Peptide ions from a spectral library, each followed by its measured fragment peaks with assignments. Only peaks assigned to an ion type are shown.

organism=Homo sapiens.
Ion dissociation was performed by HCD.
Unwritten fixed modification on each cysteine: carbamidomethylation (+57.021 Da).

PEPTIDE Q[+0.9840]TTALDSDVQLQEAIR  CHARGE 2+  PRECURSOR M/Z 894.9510
173.092 5 int TA
175.119 14 y1
213.087 7 b2-H2O
286.178 4 int TAL
288.203 5 y2
300.155 3 int ALD
314.134 33 b3-H2O
332.146 7 b3
359.239 17 y3
385.172 53 b4-H2O
403.182 21 b4
488.280 28 y4
498.256 16 b5-H2O
616.341 32 y5
729.424 28 y6
857.479 52 y7
956.550 29 y8
1071.573 20 y9
1158.611 56 y10
1273.635 100 y11
1386.725 33 y12
1457.755 13 y13
Confidence: secure

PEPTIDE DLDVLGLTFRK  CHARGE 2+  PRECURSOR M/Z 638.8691
120.081 30 F immonium
129.103 5 y1-H2O
130.087 4 y1-NH3
147.113 4 y1
171.113 2 int LG
187.108 6 int DV-CO
201.124 100 a2
215.103 3 int DV
229.119 36 b2
272.162 2 int GLT
326.136 3 b3-H2O
328.188 2 int LDV
344.146 58 b3
415.220 7 a4
417.764 6 y7^2
443.214 13 b4
450.284 3 y3
467.301 3 y8^2
524.814 5 y9^2
551.330 11 y4
556.301 2 b5
581.355 2 y10^2
664.417 8 y5
704.417 3 y6-NH3
721.437 60 y6
817.499 2 y7-NH3
834.521 45 y7
933.590 9 y8
1048.617 15 y9
Confidence: secure